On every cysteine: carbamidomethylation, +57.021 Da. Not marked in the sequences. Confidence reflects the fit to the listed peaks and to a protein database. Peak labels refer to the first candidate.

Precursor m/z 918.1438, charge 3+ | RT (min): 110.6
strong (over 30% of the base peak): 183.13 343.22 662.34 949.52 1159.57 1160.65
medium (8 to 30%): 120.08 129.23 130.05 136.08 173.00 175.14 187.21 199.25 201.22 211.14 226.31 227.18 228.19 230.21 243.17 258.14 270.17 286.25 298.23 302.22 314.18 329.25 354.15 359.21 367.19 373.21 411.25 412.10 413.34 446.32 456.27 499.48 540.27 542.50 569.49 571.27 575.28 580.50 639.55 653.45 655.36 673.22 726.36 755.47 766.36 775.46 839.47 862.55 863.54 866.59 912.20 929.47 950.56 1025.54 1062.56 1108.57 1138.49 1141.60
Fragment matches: 1159.57 = y11, 949.52 = y9, 1160.65 = y11 13C, 662.34 = y6, 580.50 = y11^2+, 862.55 = y8, 373.21 = b3, 175.14 = y1, 1025.54 = b9, 446.32 = y4, 575.28 = y5, 258.14 = b2, 1062.56 = y10, 230.21 = a2, 863.54 = y8 13C, 775.46 = y7, 726.36 = b6, 950.56 = y9 13C, 1141.60 = y11-H2O, 766.36 = b7-NH3, 1138.49 = b10, 359.21 = y3, 270.17 = y2-H2O
Suggested sequence: AWDPQQGEILLNDLPLSSLSESALR, 99%
Modifications: none; Chemical formula: C121H194N32O41; Calculated mass: 2751.4079 Da; Mass error: +0.6 ppm; Matched intensity: 46%; Bond coverage: 15 of 24; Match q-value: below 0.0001; Order taken from the database: A1-W2, P4-Q6, G7-I9, L11-L14, A23-L24

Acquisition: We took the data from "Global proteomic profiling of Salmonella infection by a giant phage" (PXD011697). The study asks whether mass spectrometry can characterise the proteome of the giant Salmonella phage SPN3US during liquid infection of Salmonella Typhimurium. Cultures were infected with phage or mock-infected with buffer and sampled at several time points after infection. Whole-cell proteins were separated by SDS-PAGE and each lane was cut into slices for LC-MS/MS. Recorded for this sample: organism: Salmonella enterica serovar Typhimurium; material: cells; medium: M9CA medium with glucose. The digestion used trypsin. MS instrument: Orbitrap Fusion Lumos. Fragment tolerance: 0.5 m/z.